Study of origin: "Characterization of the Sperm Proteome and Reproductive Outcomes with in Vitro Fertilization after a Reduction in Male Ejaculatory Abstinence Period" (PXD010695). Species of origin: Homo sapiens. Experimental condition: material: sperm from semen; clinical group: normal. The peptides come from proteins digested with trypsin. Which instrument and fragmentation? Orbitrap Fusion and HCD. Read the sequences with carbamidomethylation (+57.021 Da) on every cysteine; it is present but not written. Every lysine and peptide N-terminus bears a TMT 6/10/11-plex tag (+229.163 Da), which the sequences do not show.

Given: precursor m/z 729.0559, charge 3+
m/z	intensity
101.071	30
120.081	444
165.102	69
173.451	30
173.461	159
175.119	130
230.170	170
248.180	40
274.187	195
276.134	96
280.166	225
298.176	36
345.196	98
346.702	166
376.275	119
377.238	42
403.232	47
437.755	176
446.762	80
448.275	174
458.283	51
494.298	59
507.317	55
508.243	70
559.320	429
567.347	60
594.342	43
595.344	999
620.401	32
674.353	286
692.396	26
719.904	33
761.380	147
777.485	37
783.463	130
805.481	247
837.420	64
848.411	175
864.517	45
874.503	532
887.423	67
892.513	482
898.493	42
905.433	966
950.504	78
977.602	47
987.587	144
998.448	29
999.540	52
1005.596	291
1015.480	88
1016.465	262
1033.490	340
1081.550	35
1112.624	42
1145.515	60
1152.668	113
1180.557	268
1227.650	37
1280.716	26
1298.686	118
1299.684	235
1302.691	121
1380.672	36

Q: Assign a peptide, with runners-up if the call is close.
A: FAFPLSLFQGSSDGVEVR
Confidence: high
Runners-up: none close

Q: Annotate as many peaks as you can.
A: 101.07 Q immonium | 120.08 F immonium | 175.12 y1 | 230.17 whole tag | 274.19 y2 | 276.13 FQ internal | 280.17 y5^2 | 298.18 PLS internal | 377.24 b1 | 403.23 y3 | 448.28 b2 | 508.24 y10-H2O^2 | 559.32 y5 | 567.35 a3 | 595.34 b3 | 674.35 y6 | 692.40 b4 | 761.38 y7 | 777.49 a5 | 805.48 b5 | 848.41 y8 | 864.52 a6 | 874.50 b6-H2O | 887.42 y9-H2O | 892.51 b6 | 905.43 y9 | 977.60 a7 | 987.59 b7-H2O | 1005.60 b7 | 1015.48 y10-H2O | 1016.47 y10-NH3 | 1033.49 y10 | 1152.67 b8 | 1180.56 y11 | 1280.72 b9 | 1380.67 y13

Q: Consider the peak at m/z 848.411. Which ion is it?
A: The peak at m/z 848.411 belongs to y8, i.e. the last 8 residues (SSDGVEVR), charge 1+.

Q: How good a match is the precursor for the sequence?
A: The computed m/z is 729.0545; the error is therefore +1.9 ppm.

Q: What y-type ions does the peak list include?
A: y1, y2, y3, y5, y6, y7, y8, y9, y10, y11 and y13.

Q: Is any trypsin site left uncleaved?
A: No missed cleavages.